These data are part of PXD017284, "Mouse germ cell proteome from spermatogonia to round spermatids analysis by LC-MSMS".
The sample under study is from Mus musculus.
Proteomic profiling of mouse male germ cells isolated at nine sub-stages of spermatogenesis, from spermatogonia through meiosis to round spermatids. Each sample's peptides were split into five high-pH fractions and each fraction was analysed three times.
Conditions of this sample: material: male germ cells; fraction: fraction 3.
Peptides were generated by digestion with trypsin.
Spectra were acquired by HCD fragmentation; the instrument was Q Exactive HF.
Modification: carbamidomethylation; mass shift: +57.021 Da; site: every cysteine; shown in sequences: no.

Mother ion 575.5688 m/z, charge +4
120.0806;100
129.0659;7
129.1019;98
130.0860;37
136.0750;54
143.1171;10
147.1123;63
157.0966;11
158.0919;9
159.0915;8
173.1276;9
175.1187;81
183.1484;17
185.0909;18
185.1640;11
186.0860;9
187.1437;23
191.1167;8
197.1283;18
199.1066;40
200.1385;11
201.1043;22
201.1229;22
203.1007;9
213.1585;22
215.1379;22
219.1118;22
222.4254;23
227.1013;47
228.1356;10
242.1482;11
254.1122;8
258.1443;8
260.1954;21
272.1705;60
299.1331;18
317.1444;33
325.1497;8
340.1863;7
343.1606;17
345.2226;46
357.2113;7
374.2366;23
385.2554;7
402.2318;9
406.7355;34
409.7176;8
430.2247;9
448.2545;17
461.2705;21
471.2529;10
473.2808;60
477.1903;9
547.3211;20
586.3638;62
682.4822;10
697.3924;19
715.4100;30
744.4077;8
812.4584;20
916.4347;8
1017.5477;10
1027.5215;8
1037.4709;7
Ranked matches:
* KYGVVLDEIKPSSAPELQAVR	fairly high
Modified residues: none
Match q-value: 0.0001
Taxon: Mus musculus
Observed mass: 2298.246 Da
What each peak is:
ion	m/z
y1 +R	175.1187
y3 +AV	345.2226
y4 +Q	473.2808
y5 +L	586.3638
y6 +E	715.4100
y7 +P	812.4584
y7(2+)	406.7355
b4	448.2545
b5 +V	547.3211
b9	1017.5477
b14(2+)	744.4077
y1-17	158.0919
y6-18	697.3924
internal-PEL	340.1863
internal-PSSA	343.1606
immonium Y	136.0750